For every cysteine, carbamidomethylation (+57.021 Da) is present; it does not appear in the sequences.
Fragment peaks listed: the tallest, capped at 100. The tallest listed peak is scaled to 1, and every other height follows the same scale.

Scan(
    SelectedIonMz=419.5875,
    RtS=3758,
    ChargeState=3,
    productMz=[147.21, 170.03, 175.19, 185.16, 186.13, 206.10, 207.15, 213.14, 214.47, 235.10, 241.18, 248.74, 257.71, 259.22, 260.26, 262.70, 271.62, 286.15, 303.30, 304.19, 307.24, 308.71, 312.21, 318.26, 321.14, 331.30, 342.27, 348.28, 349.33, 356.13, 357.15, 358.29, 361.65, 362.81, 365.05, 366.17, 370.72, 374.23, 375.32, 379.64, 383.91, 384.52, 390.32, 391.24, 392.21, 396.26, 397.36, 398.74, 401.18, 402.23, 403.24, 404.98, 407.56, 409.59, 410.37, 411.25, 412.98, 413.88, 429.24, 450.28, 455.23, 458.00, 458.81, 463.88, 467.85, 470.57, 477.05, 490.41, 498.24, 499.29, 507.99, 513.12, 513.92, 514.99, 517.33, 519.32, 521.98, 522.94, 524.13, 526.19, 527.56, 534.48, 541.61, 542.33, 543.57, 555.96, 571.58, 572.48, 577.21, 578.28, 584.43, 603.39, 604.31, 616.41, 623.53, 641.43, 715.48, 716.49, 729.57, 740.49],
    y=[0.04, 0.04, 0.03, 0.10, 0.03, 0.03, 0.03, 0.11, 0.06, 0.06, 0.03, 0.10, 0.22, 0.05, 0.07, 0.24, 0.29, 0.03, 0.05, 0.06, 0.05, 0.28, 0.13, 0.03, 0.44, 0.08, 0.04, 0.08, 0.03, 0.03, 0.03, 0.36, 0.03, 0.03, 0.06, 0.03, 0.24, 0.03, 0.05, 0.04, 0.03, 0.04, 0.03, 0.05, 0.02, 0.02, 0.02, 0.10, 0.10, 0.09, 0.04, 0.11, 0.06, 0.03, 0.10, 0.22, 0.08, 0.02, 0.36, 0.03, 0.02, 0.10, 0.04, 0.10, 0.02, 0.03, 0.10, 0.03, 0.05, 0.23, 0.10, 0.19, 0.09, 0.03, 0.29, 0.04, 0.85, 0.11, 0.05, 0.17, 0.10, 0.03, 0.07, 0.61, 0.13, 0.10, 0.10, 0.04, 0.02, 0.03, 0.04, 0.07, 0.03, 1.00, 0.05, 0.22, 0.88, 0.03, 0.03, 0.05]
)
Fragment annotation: {"147.21": "y1 +K", "260.26": "y2 +I", "331.30": "y3 +A", "517.33": "y4 +W", "616.41": "y5 +V", "308.71": "y5^2", "715.48": "y6 +V", "358.29": "y6^2", "342.27": "b3 +RGQ", "429.24": "b4 +S", "542.33": "b5 +L", "271.62": "b5^2", "641.43": "b6 +V", "321.14": "b6^2", "740.49": "b7 +V", "370.72": "b7^2", "463.88": "b8^2 +W", "555.96": "b10^2 +AI", "411.25": "b4-H2O", "262.70": "b5-H2O^2", "312.21": "b6-H2O^2", "499.29": "b9^2 or y4-H2O", "716.49": "y6 M+1"}
ID: RGQSLVVWAIK
Conf.: 99%
PTMs: none
Monoisotopic mass: 1255.7401 Da
Explained intensity: 54%
Bond coverage: 8 of 10
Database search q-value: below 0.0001
Protein: Glutamate synthase, small subunit (gltD, A0A0H3K6D0)
Taxon: Staphylococcus aureus
Precursor neutral mass: 1255.741 Da

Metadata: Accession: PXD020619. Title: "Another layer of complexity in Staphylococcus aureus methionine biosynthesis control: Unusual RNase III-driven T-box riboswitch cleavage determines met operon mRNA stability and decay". The sample under study is from Staphylococcus aureus subsp. aureus str. Newman. Recorded for this sample: strain: Newman; material: cells; medium: chemically defined medium without methionine; treatment: methionine addition after methionine deprivation; dose: 10 mM methionine; time: 240 min after methionine addition; method: Orbitrap Elite, label-free. The proteins had been digested by trypsin. Method used for fragmentation: CID. Fragments were measured at unit resolution, so match them within 0.5 m/z.